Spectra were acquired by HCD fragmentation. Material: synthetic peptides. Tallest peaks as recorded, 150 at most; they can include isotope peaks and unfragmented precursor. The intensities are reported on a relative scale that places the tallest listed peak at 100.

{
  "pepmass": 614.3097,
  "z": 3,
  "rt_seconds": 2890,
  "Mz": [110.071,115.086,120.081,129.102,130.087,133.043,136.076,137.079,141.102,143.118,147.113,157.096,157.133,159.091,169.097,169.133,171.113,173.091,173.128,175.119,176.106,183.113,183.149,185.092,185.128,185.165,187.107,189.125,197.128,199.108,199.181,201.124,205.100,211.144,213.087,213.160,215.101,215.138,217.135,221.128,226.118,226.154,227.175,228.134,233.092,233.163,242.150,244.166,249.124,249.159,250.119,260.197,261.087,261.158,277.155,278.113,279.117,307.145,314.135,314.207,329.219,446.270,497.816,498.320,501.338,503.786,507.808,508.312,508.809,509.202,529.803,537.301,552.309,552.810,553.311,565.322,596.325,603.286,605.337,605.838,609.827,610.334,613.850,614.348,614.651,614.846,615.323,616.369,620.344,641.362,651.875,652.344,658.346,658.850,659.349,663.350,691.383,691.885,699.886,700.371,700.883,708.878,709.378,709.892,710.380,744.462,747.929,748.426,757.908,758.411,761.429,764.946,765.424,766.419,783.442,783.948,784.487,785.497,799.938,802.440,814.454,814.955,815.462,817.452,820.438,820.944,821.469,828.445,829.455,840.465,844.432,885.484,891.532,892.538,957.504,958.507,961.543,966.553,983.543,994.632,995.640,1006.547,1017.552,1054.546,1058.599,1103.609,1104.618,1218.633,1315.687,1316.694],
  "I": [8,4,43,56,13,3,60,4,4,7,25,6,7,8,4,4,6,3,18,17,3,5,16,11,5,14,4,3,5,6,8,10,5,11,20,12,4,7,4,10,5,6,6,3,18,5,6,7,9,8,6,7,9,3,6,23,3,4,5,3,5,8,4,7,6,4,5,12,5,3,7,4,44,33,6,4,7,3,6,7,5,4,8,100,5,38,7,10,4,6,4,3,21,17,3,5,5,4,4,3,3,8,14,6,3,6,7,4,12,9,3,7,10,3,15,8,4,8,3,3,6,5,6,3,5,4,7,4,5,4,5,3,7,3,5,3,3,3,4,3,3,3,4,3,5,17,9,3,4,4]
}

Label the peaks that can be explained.
120.081 [imm F], 129.102 [y1-H2O], 130.087 [y1-NH3], 136.076 [imm Y], 137.079 [imm Y 13C], 147.113 [y1], 242.150 [int LGA], 250.119 [a2], 260.197 [y2], 261.087 [b2-NH3], 278.113 [b2], 279.117 [b2 13C], 314.135 [int TPD], 314.207 [y3-NH3], 446.270 [y8++], 501.338 [y5], 503.786 [y9++], 509.202 [b4-NH3], 552.309 [y10++], 552.810 [y10++ 13C], 553.311 [y10++ 13C2], 609.827 [y11++], 610.334 [y11++ 13C], 616.369 [y6], 658.346 [y12++], 658.850 [y12++ 13C], 659.349 [y12++ 13C2], 700.371 [y13-NH3++], 708.878 [y13++], 709.378 [y13++ 13C], 744.462 [y7], 891.532 [y8], 892.538 [y8 13C], 1006.547 [y9], 1103.609 [y10], 1104.618 [y10 13C], 1218.633 [y11], 1315.687 [y12], 1316.694 [y12 13C]

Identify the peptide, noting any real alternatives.
YNFTPDPDFKDLGALK
Match probability: 0.99

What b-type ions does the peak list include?
b2.

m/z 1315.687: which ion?
m/z 1315.687 = y12; the last 12 residues (PDPDFKDLGALK), charge 1+.

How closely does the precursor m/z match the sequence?
theoretical_mz=614.3087; error=+1.6 ppm.

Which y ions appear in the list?
y1, y2, y5, y6, y7, y8, y9, y10, y11, y12 and y13.